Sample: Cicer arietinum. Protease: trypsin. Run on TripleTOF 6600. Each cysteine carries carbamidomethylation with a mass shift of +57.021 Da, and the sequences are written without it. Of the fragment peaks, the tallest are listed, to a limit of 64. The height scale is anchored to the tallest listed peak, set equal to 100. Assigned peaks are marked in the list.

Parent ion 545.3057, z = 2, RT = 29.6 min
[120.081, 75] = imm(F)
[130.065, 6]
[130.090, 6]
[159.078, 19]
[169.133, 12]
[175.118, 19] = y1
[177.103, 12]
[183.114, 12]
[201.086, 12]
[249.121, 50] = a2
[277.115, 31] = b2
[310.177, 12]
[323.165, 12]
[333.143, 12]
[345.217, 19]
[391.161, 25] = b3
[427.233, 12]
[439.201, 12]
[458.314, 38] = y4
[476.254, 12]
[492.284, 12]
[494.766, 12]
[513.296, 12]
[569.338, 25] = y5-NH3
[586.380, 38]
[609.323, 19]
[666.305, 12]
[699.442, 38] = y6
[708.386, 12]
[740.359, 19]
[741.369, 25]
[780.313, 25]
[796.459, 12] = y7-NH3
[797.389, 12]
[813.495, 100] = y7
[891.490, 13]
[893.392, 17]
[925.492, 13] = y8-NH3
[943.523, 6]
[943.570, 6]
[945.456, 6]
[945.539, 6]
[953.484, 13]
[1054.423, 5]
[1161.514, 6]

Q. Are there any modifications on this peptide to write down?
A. The answer is no.

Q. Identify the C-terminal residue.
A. Residue: arginine (R).

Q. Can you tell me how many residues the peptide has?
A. Its length is 9 residues.

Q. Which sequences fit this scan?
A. FENLQALVR
Assignment confidence: 0.95

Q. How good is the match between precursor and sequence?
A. The calculated m/z comes out at 545.3062, for an error of -0.9 ppm.